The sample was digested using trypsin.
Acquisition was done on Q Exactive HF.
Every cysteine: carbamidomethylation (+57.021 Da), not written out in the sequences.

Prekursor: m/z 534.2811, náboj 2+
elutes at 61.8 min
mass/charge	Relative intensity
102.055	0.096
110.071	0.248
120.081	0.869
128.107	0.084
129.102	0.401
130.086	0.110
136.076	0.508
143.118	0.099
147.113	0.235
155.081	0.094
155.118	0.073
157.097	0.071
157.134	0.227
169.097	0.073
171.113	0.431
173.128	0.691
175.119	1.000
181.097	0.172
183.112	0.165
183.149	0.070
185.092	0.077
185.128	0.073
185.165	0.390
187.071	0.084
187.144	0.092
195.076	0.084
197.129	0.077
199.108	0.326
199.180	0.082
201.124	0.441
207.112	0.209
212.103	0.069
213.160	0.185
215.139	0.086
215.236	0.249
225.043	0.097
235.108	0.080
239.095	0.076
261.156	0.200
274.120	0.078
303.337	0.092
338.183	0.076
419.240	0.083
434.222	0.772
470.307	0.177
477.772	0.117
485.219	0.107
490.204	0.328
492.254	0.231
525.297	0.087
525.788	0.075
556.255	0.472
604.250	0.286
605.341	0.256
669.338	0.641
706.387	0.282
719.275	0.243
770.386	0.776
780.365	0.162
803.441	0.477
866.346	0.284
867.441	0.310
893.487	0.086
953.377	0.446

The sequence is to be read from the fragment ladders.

The precursor's neutral mass is 1066.548 Da, given m/z 534.2811 and charge 2+.

y series from the C-terminal end, starting value H2O + H+ (19.018):
y1 175.119: +156.101 = R
y2 338.183: +163.064 = Y
y3 485.219: +147.036 = M(+15.99)
y4 556.255: +71.036 = A
y5 669.338: +113.083 = L/I
y6 770.386: +101.048 = T
y7 867.441: +97.055 = P
What is left from the last y ion to MH+: 200.11 = a gap that fits L/I + S, or T + V (order open)

Reading, N- to C-terminus: <gap 200.11>PTLAM(+15.99)YR (unresolved stretches are given as masses). L stands for leucine or isoleucine, which have the same mass.

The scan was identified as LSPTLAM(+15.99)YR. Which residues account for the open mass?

LS accounts for the 200.11 gap (calc. 200.116).
Whole peptide: calculated 1066.548 Da, measured 1066.548.

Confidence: very high, 99%
Labelled peaks:
175.119,y1
338.183,y2
485.219,y3
556.255,y4
669.338,y5
770.386,y6
867.441,y7
434.222,y7²⁺
201.124,b2
492.254,y4-CH4SO
605.341,y5-CH4SO
706.387,y6-CH4SO
803.441,y7-CH4SO
183.112,b2-H2O
173.128,a2
136.076,immonium Y